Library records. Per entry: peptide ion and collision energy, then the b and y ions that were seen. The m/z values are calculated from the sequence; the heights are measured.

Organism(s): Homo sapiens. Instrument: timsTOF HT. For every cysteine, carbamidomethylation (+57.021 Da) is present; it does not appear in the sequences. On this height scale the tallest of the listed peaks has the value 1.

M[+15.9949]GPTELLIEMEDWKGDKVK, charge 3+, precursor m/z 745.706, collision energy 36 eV
(795.913,1.00) y13 2+
(430.753,0.58) y7 2+
(674.420,0.57) y6
(1044.538,0.54) y18 2+
(916.977,0.53) y15 2+
(852.455,0.46) y14 2+
(739.371,0.41) y12 2+
(1235.609,0.41) y10
(967.501,0.38) y16 2+
(682.829,0.37) y11 2+
(758.375,0.34) b7
(931.421,0.34) b16 2+
(374.276,0.31) y3
(546.325,0.29) y5
(645.291,0.28) b6
(1364.651,0.25) y11
(1561.691,0.23) b13
(532.207,0.22) b5
(1104.568,0.22) y9
(975.526,0.21) y8
(871.459,0.21) b8
(860.499,0.20) y7
(1590.820,0.17) y13
(1016.027,0.16) y17 2+

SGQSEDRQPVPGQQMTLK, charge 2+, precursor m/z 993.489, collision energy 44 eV
(1084.502,1.00) b10
(489.194,0.79) b5
(360.151,0.72) b4
(1098.598,0.71) y10
(1181.555,0.71) b11
(760.322,0.67) b7
(902.476,0.48) y8
(888.381,0.47) b8

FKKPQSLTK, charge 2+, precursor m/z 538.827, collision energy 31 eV
(404.266,1.00) b3
(673.388,0.79) y6
(276.171,0.61) b2
(829.493,0.56) b7
(448.277,0.53) y4
(929.578,0.48) y8
(801.483,0.42) y7
(716.409,0.40) b6
(576.335,0.34) y5
(930.541,0.28) b8

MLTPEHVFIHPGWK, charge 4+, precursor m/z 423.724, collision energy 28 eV
(487.266,1.00) y4
(560.806,0.62) y9 2+
(346.180,0.43) b3
(572.275,0.34) b5
(1346.700,0.28) y11
(390.214,0.26) y3
(333.192,0.26) y2
(624.325,0.26) y5
(884.478,0.26) y7
(625.327,0.24) y10 2+
(983.546,0.24) y8
(737.409,0.22) y6

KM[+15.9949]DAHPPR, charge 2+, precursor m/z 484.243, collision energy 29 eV
(369.224,1.00) y3
(839.383,0.96) y7
(577.320,0.95) y5
(506.283,0.67) y4
(692.347,0.59) y6
(599.261,0.56) b5

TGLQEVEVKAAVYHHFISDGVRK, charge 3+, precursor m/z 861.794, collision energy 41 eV
(529.262,1.00) b5
(764.905,0.88) y13 2+
(856.441,0.88) b8
(529.791,0.81) y9 2+
(774.447,0.75) y7
(628.330,0.71) b6
(800.423,0.71) y14 2+
(400.219,0.68) b4
(459.304,0.68) y4
(1156.611,0.66) y20 2+
(978.526,0.58) y17 2+
(1225.679,0.54) b12
(613.343,0.46) b12 2+
(1028.060,0.46) y18 2+
(1063.039,0.44) b19 2+
(661.363,0.42) y6
(679.852,0.42) y11 2+
(1092.582,0.39) y19 2+
(1055.573,0.36) b10
(905.468,0.34) b16 2+
(984.536,0.32) b9
(1058.574,0.32) y9
(729.386,0.25) y12 2+
(921.515,0.24) y8

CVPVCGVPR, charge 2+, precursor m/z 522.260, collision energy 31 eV
(784.413,1.00) y7
(687.361,0.71) y6
(357.159,0.53) b3
(588.292,0.49) y5
(428.262,0.33) y4

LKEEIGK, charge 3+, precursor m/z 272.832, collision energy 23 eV
(352.203,1.00) y6 2+
(204.134,0.79) y2
(446.261,0.65) y4
(575.304,0.62) y5
(371.229,0.36) b3
(317.218,0.28) y3